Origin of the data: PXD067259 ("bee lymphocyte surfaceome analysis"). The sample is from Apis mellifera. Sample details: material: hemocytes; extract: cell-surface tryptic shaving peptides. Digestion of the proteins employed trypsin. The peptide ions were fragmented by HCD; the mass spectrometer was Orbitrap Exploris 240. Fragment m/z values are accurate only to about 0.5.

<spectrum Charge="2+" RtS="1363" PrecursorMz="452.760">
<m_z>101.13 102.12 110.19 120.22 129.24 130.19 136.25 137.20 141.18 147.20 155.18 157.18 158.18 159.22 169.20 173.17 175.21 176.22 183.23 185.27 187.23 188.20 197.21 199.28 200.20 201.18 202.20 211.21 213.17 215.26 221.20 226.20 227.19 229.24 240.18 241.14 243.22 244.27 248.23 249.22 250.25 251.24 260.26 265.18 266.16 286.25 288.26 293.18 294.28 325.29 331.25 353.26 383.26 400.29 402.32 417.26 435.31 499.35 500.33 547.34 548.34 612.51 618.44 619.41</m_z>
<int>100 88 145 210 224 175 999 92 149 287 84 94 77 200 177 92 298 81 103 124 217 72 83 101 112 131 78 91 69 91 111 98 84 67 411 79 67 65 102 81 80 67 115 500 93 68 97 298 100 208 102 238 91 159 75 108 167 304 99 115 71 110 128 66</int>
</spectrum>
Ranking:
- YEIPAAIK (firm)
Formula: C43H69N9O12 | Calculated mass: 903.5066 Da | Backbone bonds with an ion: 6 of 7 | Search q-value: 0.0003 | Protein's organism: Apis mellifera | Neutral mass: 903.505 Da | Residues whose order the peaks leave open: Y1-E2
Labelled peaks:
  265.18 a2
  499.35 y5
  293.18 b2
  147.20 y1
  260.26 y2
  612.51 y6
  331.25 y3
  500.33 y5+i
  402.32 y4
  243.22 y2-17